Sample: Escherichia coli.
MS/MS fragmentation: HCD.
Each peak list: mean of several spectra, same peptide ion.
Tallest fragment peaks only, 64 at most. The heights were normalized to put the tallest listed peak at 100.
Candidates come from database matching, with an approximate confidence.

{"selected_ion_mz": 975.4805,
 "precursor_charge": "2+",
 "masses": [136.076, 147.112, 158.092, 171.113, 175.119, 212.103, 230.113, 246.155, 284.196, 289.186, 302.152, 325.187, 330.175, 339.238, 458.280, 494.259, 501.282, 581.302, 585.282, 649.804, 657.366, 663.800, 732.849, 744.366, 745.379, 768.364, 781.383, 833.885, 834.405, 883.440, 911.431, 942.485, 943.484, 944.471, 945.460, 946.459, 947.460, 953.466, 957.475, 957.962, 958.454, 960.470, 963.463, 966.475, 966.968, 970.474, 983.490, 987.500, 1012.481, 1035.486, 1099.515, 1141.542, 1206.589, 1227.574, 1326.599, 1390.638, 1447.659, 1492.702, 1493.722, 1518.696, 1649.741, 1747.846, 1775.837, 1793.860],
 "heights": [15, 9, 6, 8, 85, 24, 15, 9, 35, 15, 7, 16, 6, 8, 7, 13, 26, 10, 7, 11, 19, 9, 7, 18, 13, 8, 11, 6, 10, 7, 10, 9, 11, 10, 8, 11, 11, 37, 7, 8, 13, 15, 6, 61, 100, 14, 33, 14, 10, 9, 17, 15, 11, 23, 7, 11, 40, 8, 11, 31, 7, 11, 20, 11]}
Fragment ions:
136.076: immonium Y
158.092: y1-NH3
171.113: b2
175.119: y1
246.155: y2
284.196: b3
302.152: int(GLM)
330.175: y3-NH3
581.302: y5
732.849: y12++
744.366: y6
745.379: y6 isotope
768.364: y13++
833.885: y14++
883.440: y7-NH3
963.463: b9
966.475: parent-H2O++
966.968: parent-NH3++
970.474: y8-NH3
987.500: y8
1099.515: y9-NH3
1206.589: b11
1227.574: y10-NH3
1390.638: y11-NH3
1447.659: y12-NH3
1518.696: y13-NH3
1649.741: y14-NH3
1747.846: a16
1775.837: b16
Rank 1: LGLMAGYQESRYSFTAR
Estimated probability: 0.99
Modified residues: none
Molecular formula: C86H132N24O26S
Calculated mass: 1948.9465 Da
Cleavages seen: 9 of 16
Protein's organism: Escherichia coli
Order not shown by the fragments: L1-G2, G6-E9, S10-R11, S13-T15